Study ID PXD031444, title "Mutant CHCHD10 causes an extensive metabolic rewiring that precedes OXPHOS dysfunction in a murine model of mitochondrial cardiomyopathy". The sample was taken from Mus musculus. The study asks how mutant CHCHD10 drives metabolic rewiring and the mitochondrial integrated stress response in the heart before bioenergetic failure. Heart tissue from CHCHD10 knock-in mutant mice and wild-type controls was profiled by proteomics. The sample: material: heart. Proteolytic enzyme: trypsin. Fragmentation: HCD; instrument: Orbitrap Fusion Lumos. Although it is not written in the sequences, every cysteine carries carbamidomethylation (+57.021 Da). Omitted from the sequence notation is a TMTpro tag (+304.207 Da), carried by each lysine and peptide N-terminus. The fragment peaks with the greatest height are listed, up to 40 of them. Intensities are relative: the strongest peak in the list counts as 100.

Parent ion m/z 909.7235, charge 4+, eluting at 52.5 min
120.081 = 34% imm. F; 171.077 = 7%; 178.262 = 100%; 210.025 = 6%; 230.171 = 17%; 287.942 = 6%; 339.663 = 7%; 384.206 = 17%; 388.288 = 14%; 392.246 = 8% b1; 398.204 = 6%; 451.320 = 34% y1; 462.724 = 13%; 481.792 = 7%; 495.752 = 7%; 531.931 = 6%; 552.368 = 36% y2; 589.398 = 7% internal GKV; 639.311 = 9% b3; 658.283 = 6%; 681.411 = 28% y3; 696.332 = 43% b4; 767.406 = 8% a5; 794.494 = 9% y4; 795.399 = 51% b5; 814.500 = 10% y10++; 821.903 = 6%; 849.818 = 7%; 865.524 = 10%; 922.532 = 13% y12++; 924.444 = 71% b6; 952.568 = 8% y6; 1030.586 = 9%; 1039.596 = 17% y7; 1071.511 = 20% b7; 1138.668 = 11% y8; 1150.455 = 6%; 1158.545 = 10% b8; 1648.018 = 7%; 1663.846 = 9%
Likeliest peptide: SCSGVEFSTSGSSNTDTGKVSGTLETK - 99%
Modifications: only the fixed ones; Calculated monoisotopic mass: 3634.8454 Da; Error: +5.4 ppm; Bond coverage: 16 of 26; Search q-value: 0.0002; Protein: Non-selective voltage-gated ion channel VDAC2 (Vdac2, Q60930); Protein positions: 47-73; Order not fixed by the main ion series: C2-S3, T9-T15, D16-T17, G18-K19, G22-T23